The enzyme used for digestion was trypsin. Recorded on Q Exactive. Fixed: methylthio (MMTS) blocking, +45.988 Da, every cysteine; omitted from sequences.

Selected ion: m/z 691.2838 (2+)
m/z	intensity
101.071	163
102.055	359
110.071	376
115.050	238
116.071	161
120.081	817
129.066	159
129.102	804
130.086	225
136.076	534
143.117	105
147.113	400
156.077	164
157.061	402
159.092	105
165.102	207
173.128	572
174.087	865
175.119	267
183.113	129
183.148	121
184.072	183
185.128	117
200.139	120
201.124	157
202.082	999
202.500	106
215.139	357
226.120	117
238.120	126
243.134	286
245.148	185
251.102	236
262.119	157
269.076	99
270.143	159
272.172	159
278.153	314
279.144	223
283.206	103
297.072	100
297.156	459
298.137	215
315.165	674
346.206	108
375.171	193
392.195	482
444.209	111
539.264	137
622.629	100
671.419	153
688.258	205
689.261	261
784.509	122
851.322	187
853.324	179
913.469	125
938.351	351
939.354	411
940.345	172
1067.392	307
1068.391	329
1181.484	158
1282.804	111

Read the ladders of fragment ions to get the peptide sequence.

Precursor record: m/z 691.2838 | charge 2+ | neutral mass 1380.553 Da.

y series read C-terminus first; origin at water plus a proton (19.018):
y1 147.113: +128.095 = K
y2 278.153: +131.040 = M
y3 392.195: +114.042 = N
y4 539.264: +147.069 = F
y5 688.258: +148.994 = C(+45.99)
y6 851.322: +163.064 = Y
y7 938.351: +87.029 = S
y8 1067.392: +129.041 = E
Gap between the last y ion and the whole peptide (MH+): 314.17 = a gap that may be K + W (this step gives no order)

b series, N-terminal end first, starting from the mass of a proton (1.007):
b2 202.082: +201.075 = a gap that may be N + S (this step gives no order)
b3 315.165: +113.083 = L/I
b4 444.209: +129.044 = E

These singly charged ions give only part of the sequence: [201.075]LESYCFNMK. Leu and Ile weigh the same, so both are written L.

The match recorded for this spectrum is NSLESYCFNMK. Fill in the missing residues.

201.075 Da is NS, whose residues add up to 201.075.
The peptide's calculated mass is 1380.551 Da.

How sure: 99%
Interpreted peaks: 102.055 = Imm-E; 120.081 = Imm-F; 129.102 = y1-H2O; 130.086 = y1-NH3; 136.076 = Imm-Y; 147.113 = y1; 173.128 = internal SL-CO; 174.087 = a2; 183.113 = internal SL-H2O; 184.072 = b2-H2O; 201.124 = internal SL; 202.082 = b2; 215.139 = internal LE-CO; 243.134 = internal LE; 251.102 = internal SY; 262.119 = internal FN; 269.076 = internal CF-CO; 278.153 = y2; 297.072 = internal CF; 297.156 = b3-H2O; 298.137 = b3-NH3; 315.165 = b3; 375.171 = y3-NH3; 392.195 = y3; 444.209 = b4; 539.264 = y4; 688.258 = y5; 851.322 = y6; 938.351 = y7; 939.354 = y7 iso1; 1067.392 = y8; 1068.391 = y8 iso1